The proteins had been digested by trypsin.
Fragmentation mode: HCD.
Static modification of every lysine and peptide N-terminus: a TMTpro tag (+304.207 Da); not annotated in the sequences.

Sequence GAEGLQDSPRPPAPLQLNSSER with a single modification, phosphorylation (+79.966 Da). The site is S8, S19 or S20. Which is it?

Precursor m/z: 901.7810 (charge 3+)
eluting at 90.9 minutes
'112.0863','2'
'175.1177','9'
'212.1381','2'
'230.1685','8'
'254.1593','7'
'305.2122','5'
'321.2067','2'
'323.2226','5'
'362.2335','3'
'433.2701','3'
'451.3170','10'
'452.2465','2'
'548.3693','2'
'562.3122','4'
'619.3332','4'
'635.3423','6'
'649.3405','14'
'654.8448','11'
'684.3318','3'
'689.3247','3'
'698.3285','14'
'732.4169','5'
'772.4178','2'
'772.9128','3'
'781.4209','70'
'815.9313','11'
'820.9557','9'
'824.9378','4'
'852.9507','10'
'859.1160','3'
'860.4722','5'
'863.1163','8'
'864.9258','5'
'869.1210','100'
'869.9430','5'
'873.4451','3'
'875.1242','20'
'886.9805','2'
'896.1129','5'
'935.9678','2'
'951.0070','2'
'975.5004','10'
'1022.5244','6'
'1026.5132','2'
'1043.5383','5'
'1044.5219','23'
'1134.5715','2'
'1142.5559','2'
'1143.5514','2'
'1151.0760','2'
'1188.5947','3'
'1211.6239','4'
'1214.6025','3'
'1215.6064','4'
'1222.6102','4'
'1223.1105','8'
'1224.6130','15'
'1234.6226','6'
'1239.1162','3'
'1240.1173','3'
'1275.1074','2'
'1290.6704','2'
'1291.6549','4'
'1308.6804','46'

S8 is the modified position, so the peptide reads GAEGLQDS(+79.97)PRPPAPLQLNSSER. With the modification on S8 there is a fit to b10++ at 698.3285, y14++ at 781.4209 and y12 at 1308.6804; with it on S19 there is not. Supporting ion data: b10++ at 698.3285, y14++ at 781.4209 and y12 at 1308.6804. Fit: S8, not S20.

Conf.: 99%
Annotation: prec-H3PO4+++ (869.1210), y14++ (781.4209), y12 (1308.6804), b8-H3PO4 (1044.5219), b10++ (698.3285), b10-H3PO4++ (649.3405), y12++ (654.8448), y15-H3PO4++ (815.9313), b7 (975.5004), y1 (175.1177), int PR (254.1593), y19-H3PO4++ (1022.5244), prec-NH3+++ (896.1129), y9 (1043.5383), b6 (860.4722), tag ion (305.2122), b5 (732.4169), y15++ (864.9258), y12-NH3 (1291.6549), y11 (1211.6239), b4 (619.3332), b3 (562.3122), y14-NH3++ (772.9128), y16-H3PO4++ (873.4451), b10-H2O++ (689.3247), b1 (362.2335), b2 (433.2701), Imm-R-NH3 (112.0863), b15++ (935.9678), b16-H3PO4++ (951.0070), y9-NH3 (1026.5132), y12-H2O (1290.6704), b15-H3PO4++ (886.9805), y14-H2O++ (772.4178)